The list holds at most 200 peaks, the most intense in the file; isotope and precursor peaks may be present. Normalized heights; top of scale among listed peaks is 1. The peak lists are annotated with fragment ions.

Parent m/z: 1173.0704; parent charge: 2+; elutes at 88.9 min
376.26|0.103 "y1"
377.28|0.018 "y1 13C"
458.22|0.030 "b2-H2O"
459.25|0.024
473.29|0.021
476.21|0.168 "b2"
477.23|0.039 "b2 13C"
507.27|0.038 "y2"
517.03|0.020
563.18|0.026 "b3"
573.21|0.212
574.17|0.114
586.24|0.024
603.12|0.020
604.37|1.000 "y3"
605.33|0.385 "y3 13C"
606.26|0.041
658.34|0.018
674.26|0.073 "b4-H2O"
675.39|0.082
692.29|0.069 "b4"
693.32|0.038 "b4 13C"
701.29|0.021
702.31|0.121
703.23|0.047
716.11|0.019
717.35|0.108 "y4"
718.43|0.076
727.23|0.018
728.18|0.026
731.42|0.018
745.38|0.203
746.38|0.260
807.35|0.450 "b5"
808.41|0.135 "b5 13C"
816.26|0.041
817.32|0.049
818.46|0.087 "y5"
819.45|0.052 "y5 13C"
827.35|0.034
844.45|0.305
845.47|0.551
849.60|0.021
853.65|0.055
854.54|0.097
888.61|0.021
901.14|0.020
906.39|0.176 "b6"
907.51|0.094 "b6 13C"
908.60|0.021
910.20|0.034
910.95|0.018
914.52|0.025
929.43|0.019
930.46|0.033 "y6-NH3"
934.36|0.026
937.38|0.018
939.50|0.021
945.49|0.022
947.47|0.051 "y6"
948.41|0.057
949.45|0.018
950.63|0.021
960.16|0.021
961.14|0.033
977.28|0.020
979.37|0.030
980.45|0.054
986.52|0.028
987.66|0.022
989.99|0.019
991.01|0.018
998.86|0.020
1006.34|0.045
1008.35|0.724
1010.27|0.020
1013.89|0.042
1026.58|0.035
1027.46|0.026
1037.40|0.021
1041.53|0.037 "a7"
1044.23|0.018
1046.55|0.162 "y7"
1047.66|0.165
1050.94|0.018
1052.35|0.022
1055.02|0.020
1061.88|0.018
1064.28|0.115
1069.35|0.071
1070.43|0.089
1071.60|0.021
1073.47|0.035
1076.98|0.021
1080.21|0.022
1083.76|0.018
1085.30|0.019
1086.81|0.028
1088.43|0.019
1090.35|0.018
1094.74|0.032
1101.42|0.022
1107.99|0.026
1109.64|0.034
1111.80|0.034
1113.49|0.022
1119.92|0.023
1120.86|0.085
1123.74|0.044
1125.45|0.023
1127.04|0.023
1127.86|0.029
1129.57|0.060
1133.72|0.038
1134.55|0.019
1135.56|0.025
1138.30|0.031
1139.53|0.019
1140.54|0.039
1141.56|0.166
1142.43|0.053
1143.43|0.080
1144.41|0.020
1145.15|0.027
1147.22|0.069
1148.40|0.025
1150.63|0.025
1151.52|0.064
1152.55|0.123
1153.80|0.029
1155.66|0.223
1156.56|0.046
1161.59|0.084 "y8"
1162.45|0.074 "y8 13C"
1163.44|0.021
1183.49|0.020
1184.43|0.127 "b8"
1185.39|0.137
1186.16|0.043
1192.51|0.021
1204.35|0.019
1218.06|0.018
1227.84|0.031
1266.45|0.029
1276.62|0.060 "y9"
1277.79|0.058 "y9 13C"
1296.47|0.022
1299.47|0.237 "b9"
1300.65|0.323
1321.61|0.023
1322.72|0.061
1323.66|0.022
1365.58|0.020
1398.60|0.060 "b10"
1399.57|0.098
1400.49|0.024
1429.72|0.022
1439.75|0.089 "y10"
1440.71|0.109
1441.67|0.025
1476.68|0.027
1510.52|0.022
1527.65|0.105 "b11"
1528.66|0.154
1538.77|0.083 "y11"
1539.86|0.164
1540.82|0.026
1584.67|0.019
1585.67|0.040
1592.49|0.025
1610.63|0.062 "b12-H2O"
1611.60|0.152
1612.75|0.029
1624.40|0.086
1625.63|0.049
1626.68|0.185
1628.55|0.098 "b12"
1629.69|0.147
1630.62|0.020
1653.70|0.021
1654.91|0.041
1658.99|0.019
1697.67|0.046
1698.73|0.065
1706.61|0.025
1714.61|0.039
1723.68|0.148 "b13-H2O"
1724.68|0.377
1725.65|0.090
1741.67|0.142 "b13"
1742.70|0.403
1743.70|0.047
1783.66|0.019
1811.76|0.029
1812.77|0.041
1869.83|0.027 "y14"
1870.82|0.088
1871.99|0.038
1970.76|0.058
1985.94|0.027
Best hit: [TMT6plex]-MDSEDVYDDVETIPMK[TMT6plex]
Confidence in the match: very strong
Monoisotopic mass: 2344.1220 Da
Share of listed intensity explained: 32%
Backbone bonds with an ion: 14 of 15
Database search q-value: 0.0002
Source protein: Prominin-1 (PROM1, O43490)
Protein's organism: Homo sapiens
Observed mass: 2344.126 Da
Stretches of unproven order: M1-D2

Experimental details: This one is from Homo sapiens. The protease here was trypsin. Note that the data were acquired on Orbitrap Fusion Lumos with CID fragmentation. The fragment scans are low resolution (about ±0.5 m/z).